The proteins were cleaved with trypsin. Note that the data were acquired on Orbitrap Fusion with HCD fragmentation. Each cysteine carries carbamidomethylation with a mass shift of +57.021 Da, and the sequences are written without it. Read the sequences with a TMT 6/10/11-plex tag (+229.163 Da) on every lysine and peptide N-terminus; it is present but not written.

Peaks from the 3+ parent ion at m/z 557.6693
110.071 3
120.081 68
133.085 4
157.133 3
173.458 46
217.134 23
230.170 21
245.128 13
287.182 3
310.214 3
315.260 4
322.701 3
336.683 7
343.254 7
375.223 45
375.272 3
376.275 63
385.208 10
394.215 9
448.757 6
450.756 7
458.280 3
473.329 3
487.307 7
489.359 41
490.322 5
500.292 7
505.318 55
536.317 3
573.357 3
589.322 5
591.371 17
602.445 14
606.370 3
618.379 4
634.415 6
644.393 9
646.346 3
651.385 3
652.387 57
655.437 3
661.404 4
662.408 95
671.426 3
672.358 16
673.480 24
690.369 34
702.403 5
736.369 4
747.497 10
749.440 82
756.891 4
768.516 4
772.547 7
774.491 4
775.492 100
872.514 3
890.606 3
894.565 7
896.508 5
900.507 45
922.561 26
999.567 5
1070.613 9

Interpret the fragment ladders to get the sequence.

The precursor's neutral mass is 1669.986 Da, given m/z 557.6693 and charge 3+.

The y-ion series, read from the C-terminus, with a start of 19.018 (water plus a proton):
y1 376.275: +357.257 = K(+229.16)
y2 505.318: +129.043 = E
y3 652.387: +147.069 = F
y4 749.440: +97.053 = P
y5 896.508: +147.068 = F
Step from the final y ion to the whole peptide (MH+): 774.49 = an unresolved gap

The b ions, taken from the N-terminus, build up from a proton (1.007):
b1 343.254: +342.247 = L/I with the terminal +229.16
b2 490.322: +147.068 = F
b3 591.371: +101.049 = T
b4 662.408: +71.037 = A
b5 775.492: +113.084 = L/I
b6 922.561: +147.069 = F

Peptide: LFTALFPFEK | calculated mass: 1669.985 Da. The mass differences alone cannot distinguish L from I.

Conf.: confident
Peak annotations:
mz,ion
120.081,imm(F)
217.134,FP-CO internal
230.170,whole tag
245.128,FP internal
315.260,a1
343.254,b1
375.223,y4++
376.275,y1
448.757,y5++
487.307,y2-H2O
490.322,b2
505.318,y2
573.357,b3-H2O
591.371,b3
634.415,a4
644.393,b4-H2O
652.387,y3
662.408,b4
747.497,a5
749.440,y4
775.492,b5
894.565,a6
896.508,y5
922.561,b6